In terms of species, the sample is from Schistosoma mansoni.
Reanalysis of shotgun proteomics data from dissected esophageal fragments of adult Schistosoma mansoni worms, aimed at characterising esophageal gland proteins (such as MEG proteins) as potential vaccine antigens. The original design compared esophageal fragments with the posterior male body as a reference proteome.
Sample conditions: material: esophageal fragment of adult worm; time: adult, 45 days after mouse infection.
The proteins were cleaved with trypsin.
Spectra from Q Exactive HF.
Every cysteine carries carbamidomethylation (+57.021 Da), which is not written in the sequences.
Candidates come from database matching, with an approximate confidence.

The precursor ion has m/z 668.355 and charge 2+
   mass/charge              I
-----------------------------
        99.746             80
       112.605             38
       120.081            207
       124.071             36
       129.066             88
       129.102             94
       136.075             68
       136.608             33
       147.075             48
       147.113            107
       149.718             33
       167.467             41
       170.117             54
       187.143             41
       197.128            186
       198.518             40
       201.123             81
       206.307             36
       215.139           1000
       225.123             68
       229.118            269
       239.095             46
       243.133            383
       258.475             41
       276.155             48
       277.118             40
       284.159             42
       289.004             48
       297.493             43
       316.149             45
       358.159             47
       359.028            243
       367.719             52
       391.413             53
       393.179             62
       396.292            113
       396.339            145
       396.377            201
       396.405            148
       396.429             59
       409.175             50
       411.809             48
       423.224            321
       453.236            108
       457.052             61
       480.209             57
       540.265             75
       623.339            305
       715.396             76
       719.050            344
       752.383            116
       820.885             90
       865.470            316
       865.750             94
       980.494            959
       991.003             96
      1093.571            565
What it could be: {"EIIDLESIFEK": "99%"}
Mods: none
Chemical formula: C61H98N12O21
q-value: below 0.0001
Peak assignments:
- 147.113: y1 +K
- 276.155: y2 +E
- 423.224: y3 +F
- 623.339: y5 +SI
- 752.383: y6 +E
- 865.470: y7 +L
- 980.494: y8 +D
- 1093.571: y9 +I
- 243.133: b2 +EI
- 129.102: y1-H2O
- 225.123: b2-H2O
- 453.236: b4-H2O
- 215.139: a2
- 201.123: internal-SI
- 229.118: internal-ID
- 277.118: internal-FE
- 358.159: internal-DLE
- 120.081: Imm-F